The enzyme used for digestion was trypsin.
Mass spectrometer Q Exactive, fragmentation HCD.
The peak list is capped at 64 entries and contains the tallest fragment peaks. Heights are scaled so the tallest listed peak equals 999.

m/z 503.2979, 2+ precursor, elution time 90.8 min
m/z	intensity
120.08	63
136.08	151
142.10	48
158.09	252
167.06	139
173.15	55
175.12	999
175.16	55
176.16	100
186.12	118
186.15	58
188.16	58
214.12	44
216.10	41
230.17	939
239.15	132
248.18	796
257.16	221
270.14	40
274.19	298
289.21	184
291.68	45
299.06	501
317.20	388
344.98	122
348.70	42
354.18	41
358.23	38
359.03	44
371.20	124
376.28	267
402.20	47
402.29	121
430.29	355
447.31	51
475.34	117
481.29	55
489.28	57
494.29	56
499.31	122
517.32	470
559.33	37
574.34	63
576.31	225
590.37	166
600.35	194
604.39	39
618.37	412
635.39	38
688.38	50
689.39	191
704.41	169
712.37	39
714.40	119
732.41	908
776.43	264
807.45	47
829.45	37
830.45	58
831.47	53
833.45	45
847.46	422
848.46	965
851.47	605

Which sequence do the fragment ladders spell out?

The precursor's neutral mass is 1004.581 Da, given m/z 503.2979 and charge 2+.

From a start of water plus a proton (19.018), the y ions read from the C-terminal end:
y1 175.12: +156.10 = R
y2 274.19: +99.07 = V
y4 489.28: +215.09 = perhaps N + T, or Q + S (order unknown)
y5 576.31: +87.03 = S
y6 689.39: +113.08 = L/I
From: last y ion; to: whole peptide (MH+); difference: 316.20 = S with the terminal +229.16

Beginning at a proton (1.007), read the b ions from the N-terminus:
b1 317.20: +316.19 = S with the terminal +229.16
b2 430.29: +113.09 = L/I
b3 517.32: +87.03 = S
b4 618.37: +101.05 = T
b5 732.41: +114.04 = N
b6 831.47: +99.06 = V
Subtracting water and the last b ion from MH+: 156.11 = R

The sequence assigned to this spectrum is [TMT6plex]-SISTNVR, and its computed mass is 1004.582 Da. These steps cannot tell L from I.

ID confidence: 99%
What each peak is: y1-17 158.09 | y1 175.12 | internal NV-28 186.12 | internal NV 214.12 | internal TN 216.10 | whole tag 230.17 | y2-17 257.16 | y2 274.19 | a1 289.21 | b1 317.20 | y3-17 371.20 | internal STNV 402.20 | a2 402.29 | b2 430.29 | y4 489.28 | precursor-18^2 494.29 | b3-18 499.31 | b3 517.32 | y5 576.31 | a4 590.37 | b4-18 600.35 | b4 618.37 | y6 689.39 | a5 704.41 | b5-18 714.40 | b5 732.41 | b6 831.47